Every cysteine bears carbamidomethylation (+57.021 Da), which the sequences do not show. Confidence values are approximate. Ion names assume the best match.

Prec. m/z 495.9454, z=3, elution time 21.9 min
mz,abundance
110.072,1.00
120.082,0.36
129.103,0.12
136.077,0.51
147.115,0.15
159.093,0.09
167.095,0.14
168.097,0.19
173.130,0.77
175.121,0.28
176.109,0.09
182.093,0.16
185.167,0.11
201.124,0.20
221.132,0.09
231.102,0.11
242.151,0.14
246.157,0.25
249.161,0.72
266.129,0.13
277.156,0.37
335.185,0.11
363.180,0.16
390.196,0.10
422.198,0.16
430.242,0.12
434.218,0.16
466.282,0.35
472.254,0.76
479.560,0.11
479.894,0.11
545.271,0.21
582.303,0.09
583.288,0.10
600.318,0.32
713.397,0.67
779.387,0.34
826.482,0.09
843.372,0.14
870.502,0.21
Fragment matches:
175.121	y1
466.282	y4
870.502	y8
201.124	b2
173.130	a2
110.072	immonium H
Sequence: SISSQLGPIHPPPR (confidence 0.40)
Measured neutral mass: 1484.814 Da

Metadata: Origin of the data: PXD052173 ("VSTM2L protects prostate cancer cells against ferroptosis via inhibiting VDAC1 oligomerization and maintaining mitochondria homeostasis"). Material from Homo sapiens was analysed. Sample conditions: strain: LNCaP; material: cells; health: prostate cancer; genotype: overexpression of Flag-VDAC1; treatment: anti-Flag pull-down of VDAC1; extract: anti-Flag immunoprecipitate, gel bands. Proteolysis was carried out with trypsin. Mass spectrometer Q Exactive HF, fragmentation HCD.